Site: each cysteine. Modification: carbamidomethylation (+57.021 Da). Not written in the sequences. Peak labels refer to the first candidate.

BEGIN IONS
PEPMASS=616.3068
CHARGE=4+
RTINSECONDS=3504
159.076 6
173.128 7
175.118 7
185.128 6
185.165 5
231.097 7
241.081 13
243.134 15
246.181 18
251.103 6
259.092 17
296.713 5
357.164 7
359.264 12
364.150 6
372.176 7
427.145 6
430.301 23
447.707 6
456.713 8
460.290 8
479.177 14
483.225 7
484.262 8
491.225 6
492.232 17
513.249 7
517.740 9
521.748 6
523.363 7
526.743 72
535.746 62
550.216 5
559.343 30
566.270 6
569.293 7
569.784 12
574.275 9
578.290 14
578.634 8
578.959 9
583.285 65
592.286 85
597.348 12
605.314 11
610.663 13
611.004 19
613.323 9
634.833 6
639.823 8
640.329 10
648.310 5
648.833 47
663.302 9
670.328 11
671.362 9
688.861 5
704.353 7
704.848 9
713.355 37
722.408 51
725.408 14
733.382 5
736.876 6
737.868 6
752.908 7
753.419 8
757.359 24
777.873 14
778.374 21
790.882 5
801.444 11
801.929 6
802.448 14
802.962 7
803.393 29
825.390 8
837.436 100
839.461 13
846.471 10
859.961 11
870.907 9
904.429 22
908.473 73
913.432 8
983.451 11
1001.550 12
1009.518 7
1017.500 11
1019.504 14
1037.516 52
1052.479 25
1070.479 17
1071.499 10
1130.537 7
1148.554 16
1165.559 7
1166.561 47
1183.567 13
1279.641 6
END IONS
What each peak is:
m/z 246.181: y2
m/z 359.264: y3
m/z 430.301: y4
m/z 559.343: y5
m/z 722.408: y6
m/z 837.436: y7
m/z 908.473: y8
m/z 1037.516: y9
m/z 1166.561: y10
m/z 1279.641: y11
m/z 640.329: y11++
m/z 566.270: b5
m/z 825.390: b8
m/z 456.713: b9++
m/z 983.451: b10
m/z 492.232: b10++
m/z 1070.479: b11
m/z 535.746: b11++
m/z 1183.567: b12
m/z 592.286: b12++
m/z 648.833: b13++
m/z 713.355: b14++
m/z 777.873: b15++
m/z 870.907: b17++
m/z 1052.479: b20++
m/z 1019.504: y9-H2O
m/z 1148.554: y10-H2O
m/z 447.707: b9-H2O++
m/z 483.225: b10-H2O++
m/z 526.743: b11-H2O++
m/z 1165.559: b12-H2O
m/z 583.285: b12-H2O++
m/z 639.823: b13-H2O++
m/z 704.353: b14-H2O++
m/z 704.848: b14-NH3++
m/z 159.076: SA internal
m/z 185.128: AL internal
m/z 231.097: ET internal
m/z 241.081: EE-H2O internal
m/z 243.134: LE internal
m/z 259.092: EE internal
m/z 364.150: YEA internal
m/z 372.176: LEE internal
m/z 479.177: EADY internal
m/z 778.374: b15++ isotope
Candidates, best first:
  NKHGETSASASLLEEADYEALVK [99%]
Modifications: none
Chemical formula: C105H168N28O40
Monoisotopic mass: 2461.1973 Da
Share of listed intensity explained: 68%
Bonds covered: 15 of 22
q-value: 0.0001
From protein: Titin (Ttn, A2ASS6)
Location: 1162-1184
Neutral mass: 2461.198 Da

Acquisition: In terms of species, the sample is from Mus musculus. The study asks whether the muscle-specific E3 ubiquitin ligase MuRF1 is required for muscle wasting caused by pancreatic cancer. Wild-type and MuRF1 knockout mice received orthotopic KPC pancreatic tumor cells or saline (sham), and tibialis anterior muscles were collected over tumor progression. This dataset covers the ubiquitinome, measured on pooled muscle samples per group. Conditions of this sample: material: tibialis anterior muscle (pooled); extract: diGly (K-ε-GG) ubiquitin remnant peptide enrichment. Digest: trypsin. Recorded with HCD fragmentation (instrument: Orbitrap Fusion Lumos).